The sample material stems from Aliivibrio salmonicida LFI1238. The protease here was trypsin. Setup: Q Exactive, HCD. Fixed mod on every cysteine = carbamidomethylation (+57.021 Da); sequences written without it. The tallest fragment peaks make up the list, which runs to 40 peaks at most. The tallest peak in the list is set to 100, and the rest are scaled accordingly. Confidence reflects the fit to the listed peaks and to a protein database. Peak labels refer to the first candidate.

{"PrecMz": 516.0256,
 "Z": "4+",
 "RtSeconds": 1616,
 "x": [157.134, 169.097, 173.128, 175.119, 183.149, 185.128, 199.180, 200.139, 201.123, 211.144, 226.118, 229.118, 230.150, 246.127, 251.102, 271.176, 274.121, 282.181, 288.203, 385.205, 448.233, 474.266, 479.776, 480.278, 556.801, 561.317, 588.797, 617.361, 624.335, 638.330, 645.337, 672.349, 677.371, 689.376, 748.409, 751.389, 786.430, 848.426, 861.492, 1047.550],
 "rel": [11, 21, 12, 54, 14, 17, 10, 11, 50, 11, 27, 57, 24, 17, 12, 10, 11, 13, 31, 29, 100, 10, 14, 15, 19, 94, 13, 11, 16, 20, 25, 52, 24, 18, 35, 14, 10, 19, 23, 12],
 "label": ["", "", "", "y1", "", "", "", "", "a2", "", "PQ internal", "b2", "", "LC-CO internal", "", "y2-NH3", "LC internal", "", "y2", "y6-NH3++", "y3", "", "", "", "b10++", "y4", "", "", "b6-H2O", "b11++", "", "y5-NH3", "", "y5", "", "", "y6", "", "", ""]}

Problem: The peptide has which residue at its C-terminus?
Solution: R = arginine.

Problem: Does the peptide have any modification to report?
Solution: No, none.

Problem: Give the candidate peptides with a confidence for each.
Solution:
- VELKGDKNIDYPQLCIR (prob. 99%)

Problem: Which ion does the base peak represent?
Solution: Ion: y3. m/z: 448.233. Corresponds to the last 3 residues (CIR), charge 1+.

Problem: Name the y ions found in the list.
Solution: y1, y2, y3, y4, y5 and y6.

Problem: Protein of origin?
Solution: Extracellular protein (VSAL_II0252, B6EQM9), residues 32 to 48.

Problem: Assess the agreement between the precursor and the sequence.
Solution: By calculation the m/z is 516.0254, which means an error of +0.4 ppm.